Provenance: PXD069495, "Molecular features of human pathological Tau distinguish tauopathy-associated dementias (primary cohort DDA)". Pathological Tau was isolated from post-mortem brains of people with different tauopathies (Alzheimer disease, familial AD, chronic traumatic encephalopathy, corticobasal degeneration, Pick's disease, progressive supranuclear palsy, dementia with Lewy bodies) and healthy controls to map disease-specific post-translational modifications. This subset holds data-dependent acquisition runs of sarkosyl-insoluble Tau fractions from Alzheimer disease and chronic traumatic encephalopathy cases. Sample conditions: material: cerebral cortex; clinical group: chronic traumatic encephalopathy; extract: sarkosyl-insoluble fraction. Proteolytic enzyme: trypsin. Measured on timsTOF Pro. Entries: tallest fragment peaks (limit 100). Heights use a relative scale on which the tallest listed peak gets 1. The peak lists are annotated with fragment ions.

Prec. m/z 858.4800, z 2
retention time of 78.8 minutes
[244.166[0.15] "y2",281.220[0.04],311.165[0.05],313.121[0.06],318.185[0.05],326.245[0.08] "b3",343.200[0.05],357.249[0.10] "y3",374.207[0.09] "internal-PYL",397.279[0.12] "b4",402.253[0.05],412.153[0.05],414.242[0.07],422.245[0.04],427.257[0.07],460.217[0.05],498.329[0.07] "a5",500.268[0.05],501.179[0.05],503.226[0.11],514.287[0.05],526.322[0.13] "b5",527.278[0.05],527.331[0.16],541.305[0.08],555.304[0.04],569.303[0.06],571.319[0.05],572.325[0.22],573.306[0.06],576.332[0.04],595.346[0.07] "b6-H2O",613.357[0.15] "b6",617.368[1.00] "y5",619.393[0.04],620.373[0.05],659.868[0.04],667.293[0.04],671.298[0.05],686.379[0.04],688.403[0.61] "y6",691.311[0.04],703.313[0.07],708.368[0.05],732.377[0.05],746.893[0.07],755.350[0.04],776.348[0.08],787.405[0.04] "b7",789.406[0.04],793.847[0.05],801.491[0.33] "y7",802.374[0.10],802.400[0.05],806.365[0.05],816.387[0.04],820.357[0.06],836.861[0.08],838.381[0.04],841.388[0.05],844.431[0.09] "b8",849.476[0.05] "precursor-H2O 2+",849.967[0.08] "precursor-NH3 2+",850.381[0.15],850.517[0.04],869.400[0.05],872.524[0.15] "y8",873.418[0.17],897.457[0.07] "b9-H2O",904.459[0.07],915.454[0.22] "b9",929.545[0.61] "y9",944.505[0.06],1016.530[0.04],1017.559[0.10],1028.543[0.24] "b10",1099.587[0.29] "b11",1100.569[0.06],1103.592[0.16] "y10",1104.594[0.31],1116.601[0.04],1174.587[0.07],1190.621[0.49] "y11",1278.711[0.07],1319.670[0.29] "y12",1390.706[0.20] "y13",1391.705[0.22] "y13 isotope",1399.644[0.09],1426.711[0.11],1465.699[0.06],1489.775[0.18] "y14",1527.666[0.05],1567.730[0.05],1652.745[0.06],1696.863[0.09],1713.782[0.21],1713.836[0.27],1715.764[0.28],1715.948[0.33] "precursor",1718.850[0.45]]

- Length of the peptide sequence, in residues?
  Residue count: 16.

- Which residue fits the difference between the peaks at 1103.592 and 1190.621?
  The peaks are 87.029 apart, matching serine (S) with residue mass 87.032.

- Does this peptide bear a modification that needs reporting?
  Affirmative: propionamide on C7.

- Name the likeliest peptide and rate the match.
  {"LLVAESC[+71.0371]GALAPYLPK": "99%"}

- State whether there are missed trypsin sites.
  Zero.